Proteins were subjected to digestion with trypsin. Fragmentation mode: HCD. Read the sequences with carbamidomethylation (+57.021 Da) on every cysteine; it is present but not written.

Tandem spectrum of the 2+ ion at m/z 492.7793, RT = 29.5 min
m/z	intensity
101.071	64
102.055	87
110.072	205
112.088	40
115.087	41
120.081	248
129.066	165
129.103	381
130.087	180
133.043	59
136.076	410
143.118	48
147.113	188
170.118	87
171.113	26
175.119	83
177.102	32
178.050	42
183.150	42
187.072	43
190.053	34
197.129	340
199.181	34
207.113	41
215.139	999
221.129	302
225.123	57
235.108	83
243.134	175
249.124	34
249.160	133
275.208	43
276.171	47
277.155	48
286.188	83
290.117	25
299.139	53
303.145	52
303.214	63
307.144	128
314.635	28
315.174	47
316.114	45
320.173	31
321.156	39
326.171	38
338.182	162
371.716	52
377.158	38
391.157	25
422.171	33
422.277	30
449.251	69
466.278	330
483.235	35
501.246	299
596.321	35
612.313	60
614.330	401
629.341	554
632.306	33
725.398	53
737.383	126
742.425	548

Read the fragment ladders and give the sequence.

Neutral mass 983.544 Da (precursor m/z 492.7793, 2+).

y ladder (C-terminus first), start = water + proton (19.018):
y1 147.113: +128.095 = K
y2 303.214: +156.101 = R
y3 466.278: +163.064 = Y
y4 629.341: +163.063 = Y
y5 742.425: +113.084 = L/I
Subtracting the last y ion from MH+: 242.13 = perhaps E + L/I, or K + N (order unknown)

That gives [gap 242.13]LYYRK; these steps do not settle the rest. L is written for L/I.

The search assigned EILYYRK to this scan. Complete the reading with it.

242.13: EI, 242.127 by calculation
Peptide mass: 983.544 Da (calculated).

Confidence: 0.99
Assigned peaks:
215.139 a2
629.341 y4
742.425 y5
136.076 immonium Y
129.103 y1-H2O
466.278 y3
147.113 y1
130.087 y1-NH3
243.134 b2
249.160 int. LY-CO
102.055 a1
286.188 y2-NH3
449.251 y3-NH3
303.214 y2
612.313 y4-NH3
225.123 b2-H2O
725.398 y5-NH3
371.716 y5++
277.155 int. LY
315.174 y4++
112.088 immonium R-NH3
596.321 int. LYYR
483.235 int. YYR
320.173 int. YR